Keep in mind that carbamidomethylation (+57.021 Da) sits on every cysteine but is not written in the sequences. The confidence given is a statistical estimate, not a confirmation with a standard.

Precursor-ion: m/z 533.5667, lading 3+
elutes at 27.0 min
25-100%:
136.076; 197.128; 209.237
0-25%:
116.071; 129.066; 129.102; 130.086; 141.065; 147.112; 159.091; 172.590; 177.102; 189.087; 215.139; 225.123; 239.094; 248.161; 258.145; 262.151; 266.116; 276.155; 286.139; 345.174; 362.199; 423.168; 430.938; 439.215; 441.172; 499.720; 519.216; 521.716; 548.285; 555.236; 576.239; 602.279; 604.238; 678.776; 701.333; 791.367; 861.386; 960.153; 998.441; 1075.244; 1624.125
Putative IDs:
#1 ELDDQHCVYYEK	firm
Elemental formula: C69H99N17O25S | Calculated monoisotopic mass: 1597.6719 Da | Precursor mass error: +4.0 ppm | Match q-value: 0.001 | From protein: Endoglycoceramidase (DDB_G0270074, Q55CF6) | Position in protein: 271-282 | Residues the ladder does not order: E1-L2, D3-Q5, C7-V8
Peak identities: 147.112 y1+; 276.155 y2+; 439.215 y3+; 602.279 y4+; 861.386 y6+; 998.441 y7+; 499.720 y7++; 678.776 y10++; 129.102 y1-H2O+; 130.086 y1-NH3+; 258.145 y2-H2O+; 555.236 y8-NH3++; 225.123 b2-H2O+; 215.139 a2+; 423.168 int. CVY; 136.076 imm. Y

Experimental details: This one is from Dictyostelium discoideum. Sample details: material: culture supernatant (secretome); treatment: starvation; time: 6 h; medium: phosphate buffer-sorbitol with 100 µM CaCl2. Protein digestion was performed with trypsin. The instrument in this experiment was Q Exactive.